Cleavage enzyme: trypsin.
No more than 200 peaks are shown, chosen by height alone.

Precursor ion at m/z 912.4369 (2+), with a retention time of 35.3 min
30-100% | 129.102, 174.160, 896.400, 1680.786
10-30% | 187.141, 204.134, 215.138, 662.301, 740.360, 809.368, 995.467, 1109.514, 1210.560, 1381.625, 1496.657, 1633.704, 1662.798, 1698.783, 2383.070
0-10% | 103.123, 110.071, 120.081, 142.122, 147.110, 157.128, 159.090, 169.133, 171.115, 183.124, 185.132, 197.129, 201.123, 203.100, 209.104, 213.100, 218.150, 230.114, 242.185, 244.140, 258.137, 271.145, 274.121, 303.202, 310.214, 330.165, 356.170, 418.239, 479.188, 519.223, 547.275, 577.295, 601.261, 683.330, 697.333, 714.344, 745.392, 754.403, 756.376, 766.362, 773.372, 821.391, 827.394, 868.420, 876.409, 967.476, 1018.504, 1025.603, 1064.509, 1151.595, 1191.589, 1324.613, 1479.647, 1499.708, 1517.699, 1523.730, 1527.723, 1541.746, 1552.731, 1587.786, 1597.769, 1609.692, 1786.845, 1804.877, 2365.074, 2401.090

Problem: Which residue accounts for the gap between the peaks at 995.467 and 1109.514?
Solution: Between the peaks lies a gap of 114.047, matching asparagine (N), for which the residue mass is 114.043.

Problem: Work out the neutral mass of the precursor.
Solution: By the relation M = (m/z − 1.00728) × 2, M is 1822.859 Da.

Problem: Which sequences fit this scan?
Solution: ITIDGNTNVSFDEDVGK
Certainty: confident, 99%
Other candidates: none found

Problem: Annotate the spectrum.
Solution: 204.13 is y2+, 303.20 is y3+, 547.28 is y5+, 662.30 is y6+, 809.37 is y7+, 896.40 is y8+, 995.47 is y9+, 1109.51 is y10+, 1210.56 is y11+, 1324.61 is y12+, 1381.63 is y13+, 1496.66 is y14+, 215.14 is b2+, 129.10 is y1-H2O+, 197.13 is b2-H2O+, 310.21 is b3-H2O+, 330.17 is TID internal, 120.08 is imm F

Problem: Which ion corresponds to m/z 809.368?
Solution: At m/z 809.368 the ion is y7+, which denotes the last 7 residues (FDEDVGK), charge 1+.